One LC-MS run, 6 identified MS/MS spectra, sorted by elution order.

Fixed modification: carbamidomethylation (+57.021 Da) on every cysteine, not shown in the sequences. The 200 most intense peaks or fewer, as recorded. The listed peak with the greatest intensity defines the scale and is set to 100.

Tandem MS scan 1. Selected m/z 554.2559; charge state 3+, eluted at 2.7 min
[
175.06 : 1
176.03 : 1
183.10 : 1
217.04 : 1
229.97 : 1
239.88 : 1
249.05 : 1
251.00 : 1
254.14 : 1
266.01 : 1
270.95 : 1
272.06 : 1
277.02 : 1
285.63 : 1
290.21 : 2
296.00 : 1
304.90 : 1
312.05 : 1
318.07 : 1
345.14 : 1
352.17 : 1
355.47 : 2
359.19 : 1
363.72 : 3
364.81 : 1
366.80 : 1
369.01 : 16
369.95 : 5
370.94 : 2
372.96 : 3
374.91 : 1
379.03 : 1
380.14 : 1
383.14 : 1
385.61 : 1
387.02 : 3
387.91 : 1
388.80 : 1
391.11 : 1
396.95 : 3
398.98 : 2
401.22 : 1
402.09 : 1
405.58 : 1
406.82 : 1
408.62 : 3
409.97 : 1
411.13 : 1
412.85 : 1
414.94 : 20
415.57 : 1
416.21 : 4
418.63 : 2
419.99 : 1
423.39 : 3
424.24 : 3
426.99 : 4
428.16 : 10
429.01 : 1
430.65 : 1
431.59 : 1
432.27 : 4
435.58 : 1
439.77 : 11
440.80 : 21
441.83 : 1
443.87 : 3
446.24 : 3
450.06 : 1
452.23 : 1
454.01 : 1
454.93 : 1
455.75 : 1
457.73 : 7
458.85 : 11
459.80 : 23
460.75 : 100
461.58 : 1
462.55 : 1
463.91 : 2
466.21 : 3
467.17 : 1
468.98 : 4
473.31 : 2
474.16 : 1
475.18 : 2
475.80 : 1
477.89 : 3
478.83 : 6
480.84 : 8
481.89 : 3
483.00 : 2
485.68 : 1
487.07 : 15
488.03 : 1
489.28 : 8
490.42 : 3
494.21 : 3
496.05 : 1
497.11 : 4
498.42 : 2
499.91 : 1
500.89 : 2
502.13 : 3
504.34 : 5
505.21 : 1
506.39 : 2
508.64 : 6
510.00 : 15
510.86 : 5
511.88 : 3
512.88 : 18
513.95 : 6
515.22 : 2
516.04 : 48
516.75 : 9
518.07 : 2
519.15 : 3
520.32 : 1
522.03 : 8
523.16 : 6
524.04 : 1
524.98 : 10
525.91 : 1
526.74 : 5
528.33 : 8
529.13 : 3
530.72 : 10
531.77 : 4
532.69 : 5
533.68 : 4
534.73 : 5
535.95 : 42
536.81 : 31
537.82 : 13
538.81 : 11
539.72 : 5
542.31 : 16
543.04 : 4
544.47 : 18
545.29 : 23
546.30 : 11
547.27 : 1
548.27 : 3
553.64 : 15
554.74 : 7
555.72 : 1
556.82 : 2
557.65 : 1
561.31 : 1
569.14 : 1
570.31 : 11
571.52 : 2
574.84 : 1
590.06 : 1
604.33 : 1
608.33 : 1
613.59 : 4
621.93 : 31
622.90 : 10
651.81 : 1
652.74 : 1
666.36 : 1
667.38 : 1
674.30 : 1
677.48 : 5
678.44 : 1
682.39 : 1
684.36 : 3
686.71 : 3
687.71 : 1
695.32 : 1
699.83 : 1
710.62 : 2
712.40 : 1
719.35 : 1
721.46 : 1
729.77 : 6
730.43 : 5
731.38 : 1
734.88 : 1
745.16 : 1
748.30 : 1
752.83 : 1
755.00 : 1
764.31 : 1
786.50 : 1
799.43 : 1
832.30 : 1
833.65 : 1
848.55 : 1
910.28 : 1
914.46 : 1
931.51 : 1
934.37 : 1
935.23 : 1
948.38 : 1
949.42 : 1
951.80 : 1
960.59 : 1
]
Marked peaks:
mz,ion
290.21,b3
414.94,y13 3+
416.21,y4
432.27,y8 2+
460.75,y9 2+
487.07,y15 3+
489.28,y10 2+
516.04,y16 3+ or y11-H2O 2+
524.98,y11 2+
544.47,y12-H2O 2+
570.31,y6
621.93,y13 2+
684.36,b7
Sequence: DSSEHGAGGHRPGGPSR, 99%

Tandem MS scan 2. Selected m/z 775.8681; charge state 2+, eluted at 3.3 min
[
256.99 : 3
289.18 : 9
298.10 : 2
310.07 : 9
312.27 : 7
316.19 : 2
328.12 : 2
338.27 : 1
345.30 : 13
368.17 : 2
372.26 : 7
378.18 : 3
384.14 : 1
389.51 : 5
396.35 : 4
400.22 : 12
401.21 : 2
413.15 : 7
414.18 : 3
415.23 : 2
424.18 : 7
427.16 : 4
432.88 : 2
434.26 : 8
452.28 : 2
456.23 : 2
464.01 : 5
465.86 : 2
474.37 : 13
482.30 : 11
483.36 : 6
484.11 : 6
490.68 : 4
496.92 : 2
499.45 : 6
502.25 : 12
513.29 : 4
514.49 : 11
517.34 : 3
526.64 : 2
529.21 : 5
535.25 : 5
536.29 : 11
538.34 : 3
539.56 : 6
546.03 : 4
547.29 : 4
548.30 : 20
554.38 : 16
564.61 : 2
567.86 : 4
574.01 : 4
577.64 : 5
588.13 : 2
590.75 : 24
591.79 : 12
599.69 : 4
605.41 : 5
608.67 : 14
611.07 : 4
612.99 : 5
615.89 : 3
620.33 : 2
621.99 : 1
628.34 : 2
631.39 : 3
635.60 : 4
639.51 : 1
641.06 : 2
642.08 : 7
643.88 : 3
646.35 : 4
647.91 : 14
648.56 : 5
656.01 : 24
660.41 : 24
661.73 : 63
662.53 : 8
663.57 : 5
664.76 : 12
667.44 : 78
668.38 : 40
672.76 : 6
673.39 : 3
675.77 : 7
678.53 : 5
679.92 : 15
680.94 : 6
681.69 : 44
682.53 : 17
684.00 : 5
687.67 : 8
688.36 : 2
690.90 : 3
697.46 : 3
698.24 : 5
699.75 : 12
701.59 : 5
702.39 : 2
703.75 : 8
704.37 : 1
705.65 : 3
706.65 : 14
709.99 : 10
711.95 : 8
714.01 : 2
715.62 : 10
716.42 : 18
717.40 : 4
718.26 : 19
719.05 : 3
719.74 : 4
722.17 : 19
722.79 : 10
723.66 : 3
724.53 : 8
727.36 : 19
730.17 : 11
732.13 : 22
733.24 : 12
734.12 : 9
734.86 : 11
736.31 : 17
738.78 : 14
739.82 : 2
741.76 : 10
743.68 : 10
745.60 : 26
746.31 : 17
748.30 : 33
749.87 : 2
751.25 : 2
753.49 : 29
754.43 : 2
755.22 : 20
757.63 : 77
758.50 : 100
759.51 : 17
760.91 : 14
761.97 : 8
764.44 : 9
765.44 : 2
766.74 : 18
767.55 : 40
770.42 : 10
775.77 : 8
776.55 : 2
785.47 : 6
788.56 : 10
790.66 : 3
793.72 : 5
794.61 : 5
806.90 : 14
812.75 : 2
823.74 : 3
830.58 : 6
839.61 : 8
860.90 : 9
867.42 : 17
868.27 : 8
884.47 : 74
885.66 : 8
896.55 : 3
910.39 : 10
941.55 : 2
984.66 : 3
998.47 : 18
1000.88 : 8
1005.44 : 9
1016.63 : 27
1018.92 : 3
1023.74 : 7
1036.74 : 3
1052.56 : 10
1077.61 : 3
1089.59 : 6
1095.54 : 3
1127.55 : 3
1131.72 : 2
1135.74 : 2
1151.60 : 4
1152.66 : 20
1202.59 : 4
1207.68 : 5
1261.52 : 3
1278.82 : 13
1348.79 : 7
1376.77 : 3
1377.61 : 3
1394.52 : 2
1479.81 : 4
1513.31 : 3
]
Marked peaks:
mz,ion
372.26,a4
400.22,b4
401.21,b4 iso1
536.29,b6-H2O or y5-NH3
554.38,b6
667.44,y7
668.38,y7 iso1
764.44,y8-H2O
839.61,y9
867.42,b10-NH3
868.27,b10-NH3 iso1
884.47,b10
885.66,b10 iso1
941.55,b11
998.47,b12
1077.61,b13-H2O
1095.54,b13
1151.60,y13
Sequence: RGGEPGGTGDGGPPPSR, 90%

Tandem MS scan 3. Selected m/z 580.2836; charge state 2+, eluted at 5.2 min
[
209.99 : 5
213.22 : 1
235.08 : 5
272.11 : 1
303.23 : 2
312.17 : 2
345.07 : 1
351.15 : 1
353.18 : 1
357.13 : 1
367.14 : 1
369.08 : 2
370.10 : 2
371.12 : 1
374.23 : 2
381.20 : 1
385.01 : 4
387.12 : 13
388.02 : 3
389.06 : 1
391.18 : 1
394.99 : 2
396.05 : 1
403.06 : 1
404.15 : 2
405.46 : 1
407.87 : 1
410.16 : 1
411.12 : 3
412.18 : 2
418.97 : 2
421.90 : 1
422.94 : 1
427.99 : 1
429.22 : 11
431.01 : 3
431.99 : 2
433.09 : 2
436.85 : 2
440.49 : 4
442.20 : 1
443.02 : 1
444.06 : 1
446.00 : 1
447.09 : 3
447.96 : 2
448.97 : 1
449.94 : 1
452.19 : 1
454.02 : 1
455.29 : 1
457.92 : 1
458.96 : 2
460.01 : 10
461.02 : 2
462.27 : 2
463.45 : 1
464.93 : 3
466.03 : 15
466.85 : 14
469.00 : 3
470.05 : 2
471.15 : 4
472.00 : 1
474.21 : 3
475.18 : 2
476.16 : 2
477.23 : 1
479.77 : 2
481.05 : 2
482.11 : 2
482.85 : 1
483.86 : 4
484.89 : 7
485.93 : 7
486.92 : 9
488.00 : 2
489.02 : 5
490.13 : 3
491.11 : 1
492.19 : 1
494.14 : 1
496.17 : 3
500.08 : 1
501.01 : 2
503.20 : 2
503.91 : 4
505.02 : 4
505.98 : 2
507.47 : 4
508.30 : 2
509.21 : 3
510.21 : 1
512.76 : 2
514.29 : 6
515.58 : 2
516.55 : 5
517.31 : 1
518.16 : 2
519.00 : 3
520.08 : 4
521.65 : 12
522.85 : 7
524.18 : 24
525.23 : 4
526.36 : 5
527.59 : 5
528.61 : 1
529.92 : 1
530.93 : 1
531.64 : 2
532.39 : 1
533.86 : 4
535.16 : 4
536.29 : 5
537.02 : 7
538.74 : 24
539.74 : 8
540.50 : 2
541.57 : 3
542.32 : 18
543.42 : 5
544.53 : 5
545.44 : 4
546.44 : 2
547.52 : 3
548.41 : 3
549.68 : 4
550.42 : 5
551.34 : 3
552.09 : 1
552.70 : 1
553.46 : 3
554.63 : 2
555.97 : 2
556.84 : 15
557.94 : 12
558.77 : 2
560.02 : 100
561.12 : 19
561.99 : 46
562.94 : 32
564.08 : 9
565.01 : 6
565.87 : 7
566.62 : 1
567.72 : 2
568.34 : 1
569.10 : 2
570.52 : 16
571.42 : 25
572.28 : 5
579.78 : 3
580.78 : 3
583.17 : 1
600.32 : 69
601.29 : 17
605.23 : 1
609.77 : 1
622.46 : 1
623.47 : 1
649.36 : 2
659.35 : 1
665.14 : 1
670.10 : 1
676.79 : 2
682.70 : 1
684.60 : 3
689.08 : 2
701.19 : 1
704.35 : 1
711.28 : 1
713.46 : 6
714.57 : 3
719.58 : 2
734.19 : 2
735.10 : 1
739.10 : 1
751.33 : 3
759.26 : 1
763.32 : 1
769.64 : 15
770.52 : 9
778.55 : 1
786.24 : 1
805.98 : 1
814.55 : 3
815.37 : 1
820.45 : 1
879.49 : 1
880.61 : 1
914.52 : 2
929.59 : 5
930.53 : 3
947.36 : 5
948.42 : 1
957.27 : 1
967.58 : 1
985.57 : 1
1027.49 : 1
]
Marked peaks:
mz,ion
429.22,b4-H2O
447.09,b4
503.20,y4
542.32,b5-H2O
543.42,b5-H2O iso1
560.02,b5
561.12,b5 iso1
571.42,parent-H2O 2+
600.32,y5
601.29,y5 iso1
713.46,y6
714.57,y6 iso1
Sequence: ETDTLPEQAR, 98%

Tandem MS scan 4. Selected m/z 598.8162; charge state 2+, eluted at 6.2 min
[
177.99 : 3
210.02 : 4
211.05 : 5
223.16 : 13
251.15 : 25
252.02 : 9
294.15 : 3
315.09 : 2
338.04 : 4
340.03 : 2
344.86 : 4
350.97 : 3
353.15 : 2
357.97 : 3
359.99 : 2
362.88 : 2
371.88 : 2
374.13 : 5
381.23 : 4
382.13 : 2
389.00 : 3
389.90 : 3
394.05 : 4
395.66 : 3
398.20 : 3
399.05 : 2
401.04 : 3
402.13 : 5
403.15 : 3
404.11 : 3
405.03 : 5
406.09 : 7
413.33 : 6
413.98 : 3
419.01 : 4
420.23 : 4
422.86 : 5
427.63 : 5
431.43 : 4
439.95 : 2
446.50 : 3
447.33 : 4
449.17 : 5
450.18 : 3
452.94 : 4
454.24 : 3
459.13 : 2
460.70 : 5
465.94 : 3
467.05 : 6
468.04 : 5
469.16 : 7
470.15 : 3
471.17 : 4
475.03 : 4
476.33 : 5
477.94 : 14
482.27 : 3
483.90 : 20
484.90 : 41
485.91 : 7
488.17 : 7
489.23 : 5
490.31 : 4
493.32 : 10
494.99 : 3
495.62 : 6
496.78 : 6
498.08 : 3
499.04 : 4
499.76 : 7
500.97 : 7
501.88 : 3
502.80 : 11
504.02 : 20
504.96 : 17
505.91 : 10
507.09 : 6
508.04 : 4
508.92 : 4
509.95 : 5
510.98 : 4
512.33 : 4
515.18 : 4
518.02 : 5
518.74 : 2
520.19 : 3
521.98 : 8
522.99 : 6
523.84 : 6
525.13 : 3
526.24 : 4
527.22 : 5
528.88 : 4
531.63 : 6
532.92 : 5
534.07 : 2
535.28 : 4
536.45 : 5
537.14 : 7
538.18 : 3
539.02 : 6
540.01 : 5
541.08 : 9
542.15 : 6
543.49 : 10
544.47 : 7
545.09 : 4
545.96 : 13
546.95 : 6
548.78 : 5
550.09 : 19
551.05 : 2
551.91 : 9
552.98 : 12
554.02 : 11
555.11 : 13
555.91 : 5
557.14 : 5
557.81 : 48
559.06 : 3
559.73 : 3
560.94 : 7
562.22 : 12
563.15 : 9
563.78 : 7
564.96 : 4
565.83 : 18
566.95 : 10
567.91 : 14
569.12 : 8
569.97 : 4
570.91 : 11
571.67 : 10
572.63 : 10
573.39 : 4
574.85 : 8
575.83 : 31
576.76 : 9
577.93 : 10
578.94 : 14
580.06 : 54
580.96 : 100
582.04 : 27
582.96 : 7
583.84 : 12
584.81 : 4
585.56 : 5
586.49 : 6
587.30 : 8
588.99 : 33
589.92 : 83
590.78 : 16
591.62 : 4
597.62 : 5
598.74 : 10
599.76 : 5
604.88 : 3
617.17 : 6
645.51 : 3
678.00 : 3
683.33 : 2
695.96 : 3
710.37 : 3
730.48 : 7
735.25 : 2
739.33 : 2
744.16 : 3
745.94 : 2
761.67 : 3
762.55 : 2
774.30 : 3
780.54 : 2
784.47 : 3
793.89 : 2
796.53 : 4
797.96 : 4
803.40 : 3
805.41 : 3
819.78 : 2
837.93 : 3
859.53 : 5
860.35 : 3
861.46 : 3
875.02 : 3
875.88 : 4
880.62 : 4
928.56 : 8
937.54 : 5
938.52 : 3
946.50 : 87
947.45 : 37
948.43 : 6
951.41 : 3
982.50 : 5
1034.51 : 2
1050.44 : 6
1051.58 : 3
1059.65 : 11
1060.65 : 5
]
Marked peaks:
mz,ion
223.16,a2
251.15,b2
562.22,b5-H2O
589.92,parent-H2O 2+
946.50,y8
947.45,y8 iso1
1059.65,y9
1060.65,y9 iso1
Sequence: HLSEIENNIK, 99%

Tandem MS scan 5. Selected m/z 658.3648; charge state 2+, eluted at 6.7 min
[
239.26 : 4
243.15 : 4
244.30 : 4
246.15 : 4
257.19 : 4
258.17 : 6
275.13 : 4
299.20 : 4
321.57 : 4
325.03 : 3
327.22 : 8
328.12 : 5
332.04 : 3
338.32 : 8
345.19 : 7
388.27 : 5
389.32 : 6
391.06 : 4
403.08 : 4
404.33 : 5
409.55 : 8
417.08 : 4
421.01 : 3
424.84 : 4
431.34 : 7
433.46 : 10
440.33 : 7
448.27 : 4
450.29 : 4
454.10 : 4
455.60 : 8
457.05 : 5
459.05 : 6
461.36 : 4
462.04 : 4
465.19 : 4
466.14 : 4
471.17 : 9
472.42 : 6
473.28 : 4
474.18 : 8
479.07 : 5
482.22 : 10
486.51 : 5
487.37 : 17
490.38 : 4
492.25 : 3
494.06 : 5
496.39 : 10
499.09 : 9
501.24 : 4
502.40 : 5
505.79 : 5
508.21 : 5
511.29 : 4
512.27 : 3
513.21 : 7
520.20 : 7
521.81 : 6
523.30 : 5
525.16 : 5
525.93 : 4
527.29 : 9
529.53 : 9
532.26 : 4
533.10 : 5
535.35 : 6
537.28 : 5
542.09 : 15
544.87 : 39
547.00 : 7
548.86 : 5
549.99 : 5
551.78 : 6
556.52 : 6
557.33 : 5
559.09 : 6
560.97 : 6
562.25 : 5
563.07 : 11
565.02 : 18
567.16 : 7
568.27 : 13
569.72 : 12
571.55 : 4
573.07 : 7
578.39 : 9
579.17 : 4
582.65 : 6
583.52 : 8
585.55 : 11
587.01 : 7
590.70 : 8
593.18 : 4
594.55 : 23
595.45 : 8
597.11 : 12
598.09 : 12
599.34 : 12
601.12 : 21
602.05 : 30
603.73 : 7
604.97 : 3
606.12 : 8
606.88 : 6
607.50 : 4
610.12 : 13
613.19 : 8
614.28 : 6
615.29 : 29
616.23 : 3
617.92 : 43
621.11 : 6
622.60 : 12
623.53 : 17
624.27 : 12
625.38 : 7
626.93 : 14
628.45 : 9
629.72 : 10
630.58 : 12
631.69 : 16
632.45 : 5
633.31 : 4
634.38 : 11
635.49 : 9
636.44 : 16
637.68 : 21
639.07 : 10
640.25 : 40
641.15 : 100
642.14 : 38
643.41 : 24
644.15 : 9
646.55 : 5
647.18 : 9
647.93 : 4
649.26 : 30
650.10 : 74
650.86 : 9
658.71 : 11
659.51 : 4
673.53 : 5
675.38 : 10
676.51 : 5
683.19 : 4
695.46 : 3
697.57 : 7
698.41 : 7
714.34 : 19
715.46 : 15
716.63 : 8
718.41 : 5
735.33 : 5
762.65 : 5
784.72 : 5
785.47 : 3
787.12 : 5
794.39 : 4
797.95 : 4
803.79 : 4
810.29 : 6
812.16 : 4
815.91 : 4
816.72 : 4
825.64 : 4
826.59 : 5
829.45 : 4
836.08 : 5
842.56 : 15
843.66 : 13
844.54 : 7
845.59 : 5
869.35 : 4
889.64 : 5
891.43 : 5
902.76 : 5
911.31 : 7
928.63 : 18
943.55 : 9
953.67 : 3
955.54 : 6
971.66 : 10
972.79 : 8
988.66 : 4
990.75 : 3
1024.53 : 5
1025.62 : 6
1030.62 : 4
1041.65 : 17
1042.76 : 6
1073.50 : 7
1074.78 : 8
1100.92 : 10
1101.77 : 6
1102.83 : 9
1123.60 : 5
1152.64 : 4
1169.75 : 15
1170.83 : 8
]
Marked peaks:
mz,ion
275.13,y2
327.22,b3-H2O
345.19,b3
388.27,y3
474.18,b4
487.37,y4
649.26,parent-H2O 2+
714.34,y6
829.45,b7
842.56,y7
928.63,b8
971.66,y8
1041.65,b9
1042.76,b9 iso1
1169.75,b10
1170.83,b10 iso1
Sequence: SQEEKLNVLQK, 99%

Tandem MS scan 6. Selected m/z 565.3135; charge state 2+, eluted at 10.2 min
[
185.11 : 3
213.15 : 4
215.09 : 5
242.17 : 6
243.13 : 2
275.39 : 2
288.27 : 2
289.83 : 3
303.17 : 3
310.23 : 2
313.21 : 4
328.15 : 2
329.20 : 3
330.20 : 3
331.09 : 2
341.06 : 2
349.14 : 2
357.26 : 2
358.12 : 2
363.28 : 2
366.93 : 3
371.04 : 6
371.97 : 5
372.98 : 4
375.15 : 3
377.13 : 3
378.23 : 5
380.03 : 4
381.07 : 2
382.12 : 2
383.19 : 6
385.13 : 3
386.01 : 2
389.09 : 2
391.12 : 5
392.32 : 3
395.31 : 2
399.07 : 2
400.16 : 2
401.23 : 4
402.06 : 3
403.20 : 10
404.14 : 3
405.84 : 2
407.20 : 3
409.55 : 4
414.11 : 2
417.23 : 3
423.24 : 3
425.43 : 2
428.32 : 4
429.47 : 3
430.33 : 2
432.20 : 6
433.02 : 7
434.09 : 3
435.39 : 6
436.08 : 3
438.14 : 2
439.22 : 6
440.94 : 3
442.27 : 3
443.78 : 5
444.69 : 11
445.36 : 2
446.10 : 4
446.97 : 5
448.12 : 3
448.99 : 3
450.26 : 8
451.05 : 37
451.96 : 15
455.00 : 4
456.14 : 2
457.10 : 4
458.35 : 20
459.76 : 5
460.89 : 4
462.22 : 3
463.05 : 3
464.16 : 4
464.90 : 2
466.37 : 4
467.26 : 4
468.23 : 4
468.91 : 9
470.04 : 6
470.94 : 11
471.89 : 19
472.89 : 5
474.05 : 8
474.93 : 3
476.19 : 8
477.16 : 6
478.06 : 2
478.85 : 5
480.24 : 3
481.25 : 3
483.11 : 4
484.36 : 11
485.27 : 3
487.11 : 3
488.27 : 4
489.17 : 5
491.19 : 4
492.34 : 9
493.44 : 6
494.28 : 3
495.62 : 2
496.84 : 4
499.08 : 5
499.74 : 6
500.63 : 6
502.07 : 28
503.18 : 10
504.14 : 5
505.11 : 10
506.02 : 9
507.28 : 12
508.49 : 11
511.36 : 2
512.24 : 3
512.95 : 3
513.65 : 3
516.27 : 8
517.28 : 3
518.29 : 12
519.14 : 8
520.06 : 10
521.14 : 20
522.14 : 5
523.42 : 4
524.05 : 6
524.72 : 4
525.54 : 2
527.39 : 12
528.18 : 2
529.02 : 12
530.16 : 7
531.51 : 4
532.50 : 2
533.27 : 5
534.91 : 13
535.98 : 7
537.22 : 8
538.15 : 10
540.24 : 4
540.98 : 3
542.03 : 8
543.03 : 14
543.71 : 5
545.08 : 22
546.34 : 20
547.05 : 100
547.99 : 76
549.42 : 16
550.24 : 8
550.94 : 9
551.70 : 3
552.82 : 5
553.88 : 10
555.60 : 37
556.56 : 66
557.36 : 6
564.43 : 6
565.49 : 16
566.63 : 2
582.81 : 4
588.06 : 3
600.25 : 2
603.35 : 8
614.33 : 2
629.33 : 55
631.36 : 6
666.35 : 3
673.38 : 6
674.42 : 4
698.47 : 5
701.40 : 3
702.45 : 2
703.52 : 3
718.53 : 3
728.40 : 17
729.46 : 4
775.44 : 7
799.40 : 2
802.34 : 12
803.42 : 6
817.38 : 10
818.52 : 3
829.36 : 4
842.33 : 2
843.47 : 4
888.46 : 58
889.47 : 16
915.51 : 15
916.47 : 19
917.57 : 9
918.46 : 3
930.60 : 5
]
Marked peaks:
mz,ion
242.17,b2
288.27,y2
313.21,b3
516.27,y4
517.28,y4 iso1
527.39,b5
556.56,parent-H2O 2+
614.33,b6
817.38,y7
818.52,y7 iso1
888.46,y8
889.47,y8 iso1
Sequence: IQADVSEVLR, 85%

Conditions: This one is from Mus musculus. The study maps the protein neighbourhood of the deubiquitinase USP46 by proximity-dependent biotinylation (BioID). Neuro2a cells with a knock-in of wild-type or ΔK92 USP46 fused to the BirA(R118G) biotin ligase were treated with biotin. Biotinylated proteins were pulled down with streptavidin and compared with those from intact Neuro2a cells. Sample details: strain: Neuro2a; material: cells; treatment: biotin; extract: streptavidin pull-down, SDS-PAGE gel slice, in-gel trypsin digest; method: nanoLC C18, LTQ-Orbitrap Velos Pro, data-dependent CID. Protease for the digest: trypsin. MS2 resolution: low (0.5 m/z tolerance).